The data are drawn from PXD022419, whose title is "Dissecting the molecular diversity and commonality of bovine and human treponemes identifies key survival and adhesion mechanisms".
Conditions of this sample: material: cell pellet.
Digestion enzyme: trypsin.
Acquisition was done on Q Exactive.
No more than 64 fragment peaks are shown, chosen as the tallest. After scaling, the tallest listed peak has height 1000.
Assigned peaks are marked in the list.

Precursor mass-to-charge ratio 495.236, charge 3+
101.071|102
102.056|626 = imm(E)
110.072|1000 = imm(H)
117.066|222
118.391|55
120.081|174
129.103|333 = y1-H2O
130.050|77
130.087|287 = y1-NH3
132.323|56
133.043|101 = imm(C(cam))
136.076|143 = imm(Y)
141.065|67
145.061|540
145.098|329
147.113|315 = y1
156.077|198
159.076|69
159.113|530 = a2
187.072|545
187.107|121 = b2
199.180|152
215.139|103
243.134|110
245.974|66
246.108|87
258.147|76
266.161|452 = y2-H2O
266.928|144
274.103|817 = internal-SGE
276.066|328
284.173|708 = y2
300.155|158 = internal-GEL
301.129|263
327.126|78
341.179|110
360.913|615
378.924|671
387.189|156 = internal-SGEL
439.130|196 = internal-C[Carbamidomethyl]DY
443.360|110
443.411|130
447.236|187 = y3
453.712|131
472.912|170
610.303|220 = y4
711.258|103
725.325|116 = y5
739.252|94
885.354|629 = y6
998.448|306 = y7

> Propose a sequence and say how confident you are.
VSGELLC[Carbamidomethyl]DYYHK
P(correct): 0.99
Could also be: none

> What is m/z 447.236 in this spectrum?
m/z 447.236 is identified as y3, representing the last 3 residues (YHK), charge 1+.

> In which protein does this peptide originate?
NAD-dependent epimerase/dehydratase domain-containing protein (HMPREF9195_00877, A0AA87NRU9, Treponema medium), residues 147 to 158.

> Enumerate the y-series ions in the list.
y1, y2, y3, y4, y5, y6 and y7.

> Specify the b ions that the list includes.
b2.